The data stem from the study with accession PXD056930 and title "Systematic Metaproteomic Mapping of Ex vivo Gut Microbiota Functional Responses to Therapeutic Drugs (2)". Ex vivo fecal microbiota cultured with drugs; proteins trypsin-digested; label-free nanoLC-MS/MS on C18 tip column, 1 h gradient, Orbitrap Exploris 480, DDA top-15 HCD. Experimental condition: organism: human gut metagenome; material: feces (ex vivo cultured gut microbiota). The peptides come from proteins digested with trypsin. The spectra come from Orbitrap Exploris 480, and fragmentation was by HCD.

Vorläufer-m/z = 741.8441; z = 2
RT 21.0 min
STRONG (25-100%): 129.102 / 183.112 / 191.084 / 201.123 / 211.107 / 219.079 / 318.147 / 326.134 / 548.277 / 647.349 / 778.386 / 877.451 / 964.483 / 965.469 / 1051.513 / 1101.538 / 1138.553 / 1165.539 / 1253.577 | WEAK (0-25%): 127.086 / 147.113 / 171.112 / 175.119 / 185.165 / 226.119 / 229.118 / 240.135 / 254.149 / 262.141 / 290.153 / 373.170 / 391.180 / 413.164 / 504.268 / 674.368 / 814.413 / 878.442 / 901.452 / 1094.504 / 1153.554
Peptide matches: {"M(ox)AVAESGM(ox)GIIEDK": "99%"}
PTMs: oxidation on M1 and oxidation on M8; Calculated mass: 1481.6742 Da; Mass error: -0.4 ppm; Backbone bonds with an ion: 10 of 13; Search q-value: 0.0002; Measured neutral mass: 1481.674 Da; Stretches of unproven order: M1-A2, G7-M8, G9-I10
Peak annotations: y1-H2O 129.102, y1 147.113, a2 191.084, b2 219.079, b3-CH4SO 254.149, y2 262.141, a3 290.153, b3 318.147, y3-H2O 373.170, y3 391.180, y4 504.268, y6 674.368, y8 878.442, y9 965.469, y10 1094.504, y11-CH4SO 1101.538, y11 1165.539